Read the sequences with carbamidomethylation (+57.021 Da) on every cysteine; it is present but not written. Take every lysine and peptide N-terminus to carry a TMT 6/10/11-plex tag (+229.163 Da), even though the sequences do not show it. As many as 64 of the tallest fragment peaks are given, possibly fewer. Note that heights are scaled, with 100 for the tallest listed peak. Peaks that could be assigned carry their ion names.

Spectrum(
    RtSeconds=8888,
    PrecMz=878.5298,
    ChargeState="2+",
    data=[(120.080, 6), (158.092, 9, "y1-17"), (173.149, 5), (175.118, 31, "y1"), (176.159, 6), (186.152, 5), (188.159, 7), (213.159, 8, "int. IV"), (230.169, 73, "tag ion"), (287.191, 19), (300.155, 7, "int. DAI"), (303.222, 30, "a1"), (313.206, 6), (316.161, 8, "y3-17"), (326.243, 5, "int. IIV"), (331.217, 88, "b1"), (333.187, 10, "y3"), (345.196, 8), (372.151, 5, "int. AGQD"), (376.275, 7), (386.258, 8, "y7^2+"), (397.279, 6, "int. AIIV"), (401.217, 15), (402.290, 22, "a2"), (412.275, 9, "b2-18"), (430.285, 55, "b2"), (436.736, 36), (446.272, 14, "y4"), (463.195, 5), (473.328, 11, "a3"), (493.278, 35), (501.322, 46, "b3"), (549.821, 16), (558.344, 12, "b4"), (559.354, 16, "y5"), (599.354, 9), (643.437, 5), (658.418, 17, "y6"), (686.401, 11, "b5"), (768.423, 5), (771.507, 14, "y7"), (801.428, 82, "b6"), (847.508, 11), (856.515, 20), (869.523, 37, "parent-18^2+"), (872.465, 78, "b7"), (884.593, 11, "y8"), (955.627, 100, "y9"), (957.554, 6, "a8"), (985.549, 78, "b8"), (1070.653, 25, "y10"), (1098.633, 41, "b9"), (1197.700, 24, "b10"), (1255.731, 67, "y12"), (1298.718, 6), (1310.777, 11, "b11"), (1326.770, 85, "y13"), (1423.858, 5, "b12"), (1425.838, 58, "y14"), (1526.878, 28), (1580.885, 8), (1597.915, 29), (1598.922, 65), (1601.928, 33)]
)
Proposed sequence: TVAGQDAIIVLLGTR
Est. probability: 99%
Mods: only the fixed ones
Elemental formula: C75[13C]4H139N20[15N]O23
Calculated monoisotopic mass: 1755.0457 Da
Matched intensity: 76%
Bond coverage: 13 of 14
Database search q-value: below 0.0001
Taxon: Felis catus
Measured neutral mass: 1755.045 Da

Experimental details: Biological source: Felis catus. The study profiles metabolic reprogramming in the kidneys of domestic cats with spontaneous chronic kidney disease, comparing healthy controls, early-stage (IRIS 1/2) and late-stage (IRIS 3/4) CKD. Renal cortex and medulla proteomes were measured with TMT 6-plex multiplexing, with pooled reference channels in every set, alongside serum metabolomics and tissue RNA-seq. Sample conditions: material: kidney cortex. The proteins were cleaved with trypsin. Measurements were performed with Orbitrap Fusion Lumos as the instrument.